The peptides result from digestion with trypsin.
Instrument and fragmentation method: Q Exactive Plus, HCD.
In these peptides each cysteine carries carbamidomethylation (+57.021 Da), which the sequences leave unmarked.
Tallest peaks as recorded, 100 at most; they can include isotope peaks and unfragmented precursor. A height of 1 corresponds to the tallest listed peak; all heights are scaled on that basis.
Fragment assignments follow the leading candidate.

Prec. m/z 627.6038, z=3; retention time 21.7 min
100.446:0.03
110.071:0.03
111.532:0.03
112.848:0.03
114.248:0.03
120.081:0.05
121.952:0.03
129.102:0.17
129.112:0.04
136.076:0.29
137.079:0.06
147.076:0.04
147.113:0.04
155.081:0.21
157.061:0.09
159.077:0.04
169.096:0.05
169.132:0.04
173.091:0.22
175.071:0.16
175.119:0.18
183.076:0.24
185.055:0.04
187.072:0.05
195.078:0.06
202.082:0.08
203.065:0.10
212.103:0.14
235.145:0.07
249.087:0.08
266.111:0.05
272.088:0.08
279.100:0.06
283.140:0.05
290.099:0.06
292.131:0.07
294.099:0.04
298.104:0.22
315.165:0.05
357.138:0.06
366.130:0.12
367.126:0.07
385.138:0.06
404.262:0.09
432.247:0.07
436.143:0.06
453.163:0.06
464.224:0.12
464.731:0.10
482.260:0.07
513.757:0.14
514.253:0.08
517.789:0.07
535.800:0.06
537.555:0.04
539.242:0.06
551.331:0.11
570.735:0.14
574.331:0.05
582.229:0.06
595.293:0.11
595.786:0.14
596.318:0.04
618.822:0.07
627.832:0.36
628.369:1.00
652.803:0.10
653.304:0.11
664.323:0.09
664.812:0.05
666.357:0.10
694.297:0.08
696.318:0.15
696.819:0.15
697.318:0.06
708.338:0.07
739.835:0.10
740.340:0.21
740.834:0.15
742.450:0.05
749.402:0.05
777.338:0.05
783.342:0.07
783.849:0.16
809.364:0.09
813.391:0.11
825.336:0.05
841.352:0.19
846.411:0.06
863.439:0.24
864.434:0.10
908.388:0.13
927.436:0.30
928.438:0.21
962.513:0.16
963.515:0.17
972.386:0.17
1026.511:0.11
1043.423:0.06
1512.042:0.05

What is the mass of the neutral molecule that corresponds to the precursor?
Using (m/z − 1.00728) × 3, the mass is 1879.790 Da.

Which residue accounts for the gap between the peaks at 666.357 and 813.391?
Here the gap is 147.034, a match for methionine (M) with oxidation with its residue mass of 147.035.

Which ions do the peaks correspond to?
175.119  y1 +R
404.262  y3 +TK
551.331  y4 +F
666.357  y5 +D
813.391  y6 +M[Oxidation]
927.436  y7 +N
464.224  y7^2
1026.511  y8 +V
513.757  y8^2
595.293  y9^2 +Y
652.803  y10^2 +D
696.318  y11^2 +S
739.835  y12^2 +S
783.342  y13^2 +S
863.439  y7-64
962.513  y8-64
664.323  y11-64^2
183.076  b2-18
298.104  b3-18
385.138  b4-18
173.091  a2
272.088  internal DSS-18
290.099  internal DSS
366.130  internal SDY
453.163  internal SSDY
120.081  F immonium
129.112  R immonium
136.076  Y immonium
137.079  Y immonium iso1
653.304  y10^2 iso1
696.819  y11^2 iso1
697.318  y11^2 iso2
928.438  y7 iso1
963.515  y8-64 iso1

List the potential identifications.
#1 EADSSSDYVNM[Oxidation]DFTKR, 99%

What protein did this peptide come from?
Insulin receptor substrate 4 (IRS4, O14654), residues 914 to 929.

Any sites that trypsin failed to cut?
Count: 1. Location: after K15.

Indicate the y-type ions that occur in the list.
y1, y3, y4, y5, y6, y7, y8, y9, y10, y11, y12 and y13.

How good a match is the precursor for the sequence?
Theoretical m/z 627.6038; mass error +0.1 ppm.